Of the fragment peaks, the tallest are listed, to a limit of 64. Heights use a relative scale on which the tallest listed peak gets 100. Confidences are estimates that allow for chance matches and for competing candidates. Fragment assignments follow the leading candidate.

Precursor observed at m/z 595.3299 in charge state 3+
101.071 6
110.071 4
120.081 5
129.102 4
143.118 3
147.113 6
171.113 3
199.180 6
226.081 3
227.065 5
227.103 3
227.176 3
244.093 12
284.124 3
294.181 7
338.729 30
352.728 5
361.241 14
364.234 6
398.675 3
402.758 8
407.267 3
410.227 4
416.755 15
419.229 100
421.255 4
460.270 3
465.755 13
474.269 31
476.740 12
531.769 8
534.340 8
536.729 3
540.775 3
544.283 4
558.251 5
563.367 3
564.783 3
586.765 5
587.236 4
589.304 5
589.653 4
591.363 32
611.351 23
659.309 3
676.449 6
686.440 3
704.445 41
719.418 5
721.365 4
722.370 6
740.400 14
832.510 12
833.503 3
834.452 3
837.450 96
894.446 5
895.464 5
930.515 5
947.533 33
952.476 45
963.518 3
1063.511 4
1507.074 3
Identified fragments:
101.071 Q immonium
110.071 H immonium
120.081 F immonium
129.102 y1-H2O
143.118 internal GL-CO
147.113 y1
171.113 internal GL
199.180 a2
227.103 internal PE
227.176 b2
244.093 internal QD
284.124 internal PEG
294.181 y2
352.728 b7^2
364.234 b3
407.267 y3
410.227 y7-H2O^2
416.755 b8^2
419.229 y7^2
421.255 b4
465.755 b9-NH3^2
474.269 b9^2
476.740 y8^2
531.769 y9-H2O^2
534.340 b5
540.775 y9^2
563.367 a6
589.653 prec-NH3^3
591.363 b6
611.351 y5
676.449 a7
686.440 b7-H2O
704.445 b7
740.400 y6
832.510 b8
837.450 y7
947.533 b9
952.476 y8
1063.511 y9-NH3
Hits: {"LLHGLGLQDPEGFLFK": 0.99}
Molecular formula: C85H130N20O22 | Share of listed intensity explained: 81% | Cleavages seen: 13 of 15 | Measured neutral mass: 1782.968 Da

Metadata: The sample: run type: standard. Fragmentation was carried out by HCD. The sample consists of synthetic peptides.